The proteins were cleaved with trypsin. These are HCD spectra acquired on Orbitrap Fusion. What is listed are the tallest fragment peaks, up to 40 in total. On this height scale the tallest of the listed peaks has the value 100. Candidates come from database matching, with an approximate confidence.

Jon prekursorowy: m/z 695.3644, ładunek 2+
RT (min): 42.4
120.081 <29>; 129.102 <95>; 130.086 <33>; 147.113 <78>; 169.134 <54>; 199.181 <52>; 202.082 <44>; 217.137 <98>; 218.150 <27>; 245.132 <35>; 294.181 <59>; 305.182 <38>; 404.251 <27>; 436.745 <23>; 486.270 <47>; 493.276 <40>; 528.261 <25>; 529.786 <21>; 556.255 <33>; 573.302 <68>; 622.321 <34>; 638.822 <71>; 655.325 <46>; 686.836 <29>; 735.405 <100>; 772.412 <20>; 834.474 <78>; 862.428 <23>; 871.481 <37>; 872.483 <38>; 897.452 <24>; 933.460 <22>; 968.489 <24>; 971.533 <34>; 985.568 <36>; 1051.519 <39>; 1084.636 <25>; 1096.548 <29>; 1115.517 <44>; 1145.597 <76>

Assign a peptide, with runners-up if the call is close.
IMSSHVLEAQFK [near certain]

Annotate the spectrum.
120.08: immonium F | 129.10: y1-H2O | 130.09: y1-NH3 | 147.11: y1 | 217.14: a2 | 245.13: b2 | 294.18: y2 | 486.27: y8++ | 493.28: y4 | 528.26: a5 | 529.79: y9++ | 556.26: b5 | 573.30: y10++ | 622.32: y5 | 638.82: y11++ | 655.33: b6 | 735.41: y6 | 834.47: y7 | 897.45: b8 | 968.49: b9 | 971.53: y8 | 1096.55: b10 | 1145.60: y10
Looks chimeric with: YRPNVAAVIVSAK (2+, m/z 694.41): 218.15: y2 | 305.18: y3 | 404.25: y4 | 772.41: b7 | 871.48: b8